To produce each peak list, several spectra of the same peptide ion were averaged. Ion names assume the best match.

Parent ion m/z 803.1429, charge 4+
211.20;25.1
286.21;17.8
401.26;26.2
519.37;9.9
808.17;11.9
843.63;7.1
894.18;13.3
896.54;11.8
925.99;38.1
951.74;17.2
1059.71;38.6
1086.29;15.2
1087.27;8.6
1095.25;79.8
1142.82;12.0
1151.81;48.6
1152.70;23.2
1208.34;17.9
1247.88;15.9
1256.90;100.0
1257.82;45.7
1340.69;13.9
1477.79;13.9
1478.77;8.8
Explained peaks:
y(4): 519.37
y(7) +FTE: 896.54
y(11): 1340.69
y(12) +H: 1477.79
y(13)++ +H: 808.17
y(14)++ +A: 843.63
y(15)++ +T: 894.18
y(16)++ +D: 951.74
y(18)++ +TD: 1059.71
y(19)++ +A: 1095.25
y(20)++ +I: 1151.81
y(21)++ +L: 1208.34
y(22)++ +P: 1256.90
y(19)-H2O++: 1086.29
y(20)-H2O++: 1142.82
y(22)-H2O++: 1247.88
y(12) iso1: 1478.77
Plausible peptides:
1. ALDLGDIPLIATDDTAHHTSQQFTEAWSR (0.99)
PTMs: none
Share of listed intensity explained: 70%

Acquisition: The specimen is from Zea mays. Acquired with HCD fragmentation. Low-resolution MS/MS; allow 0.5 m/z on fragment masses.